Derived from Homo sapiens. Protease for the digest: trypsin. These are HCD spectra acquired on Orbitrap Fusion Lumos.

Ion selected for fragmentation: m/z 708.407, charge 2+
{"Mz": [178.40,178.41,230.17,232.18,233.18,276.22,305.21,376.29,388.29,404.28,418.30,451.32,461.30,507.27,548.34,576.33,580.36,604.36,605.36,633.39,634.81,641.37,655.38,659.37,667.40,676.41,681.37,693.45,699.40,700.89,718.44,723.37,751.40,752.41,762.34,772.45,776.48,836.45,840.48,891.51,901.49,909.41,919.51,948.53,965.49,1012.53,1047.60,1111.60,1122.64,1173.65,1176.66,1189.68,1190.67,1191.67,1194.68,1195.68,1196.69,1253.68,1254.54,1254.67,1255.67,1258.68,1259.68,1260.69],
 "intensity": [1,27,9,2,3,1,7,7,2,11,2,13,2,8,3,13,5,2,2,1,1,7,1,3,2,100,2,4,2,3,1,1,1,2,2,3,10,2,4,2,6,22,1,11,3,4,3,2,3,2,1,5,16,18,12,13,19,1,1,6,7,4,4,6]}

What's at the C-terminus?
K, that is, lysine.

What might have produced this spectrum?
(tmtpro)-VGDM(ox)LEK(tmtpro)
Probability: 99%

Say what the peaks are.
451.32 y1; 580.36 y2; 693.45 y3; 840.48 y4; 1012.53 y6; 404.28 b1; 461.30 b2; 576.33 b3; 723.37 b4; 836.45 b5; 965.49 b6; 776.48 y4-CH4SO; 891.51 y5-CH4SO; 948.53 y6-CH4SO; 659.37 b4-CH4SO; 772.45 b5-CH4SO; 901.49 b6-CH4SO; 376.29 a1; 548.34 a3; 676.41 prec-CH4SO(2+); 699.40 prec-H2O(2+); 305.21 tag ion

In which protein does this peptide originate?
PCI domain-containing protein 2 (PCID2, Q5JVF3), residues 134 to 140.